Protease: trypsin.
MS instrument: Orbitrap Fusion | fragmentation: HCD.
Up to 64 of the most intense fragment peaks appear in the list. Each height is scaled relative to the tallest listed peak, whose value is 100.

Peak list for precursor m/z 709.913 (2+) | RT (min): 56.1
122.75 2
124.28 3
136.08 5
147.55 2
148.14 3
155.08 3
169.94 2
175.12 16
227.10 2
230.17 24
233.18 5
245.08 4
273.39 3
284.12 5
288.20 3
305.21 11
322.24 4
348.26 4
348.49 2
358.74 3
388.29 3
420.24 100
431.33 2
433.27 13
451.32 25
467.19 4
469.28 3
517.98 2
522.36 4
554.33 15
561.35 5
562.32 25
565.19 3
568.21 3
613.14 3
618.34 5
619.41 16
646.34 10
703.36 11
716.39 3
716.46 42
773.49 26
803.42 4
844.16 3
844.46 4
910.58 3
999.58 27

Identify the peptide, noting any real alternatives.
(+304.21)-DPEGPPAK(+304.21) 99%

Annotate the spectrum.
155.08 GP internal; 227.10 PE internal; 284.12 PEG internal; 305.21 cleaved tag; 358.74 y4 2+; 420.24 b1; 451.32 y1; 522.36 y2; 618.34 a3; 619.41 y3; 646.34 b3; 703.36 b4; 716.46 y4; 773.49 y5; 999.58 y7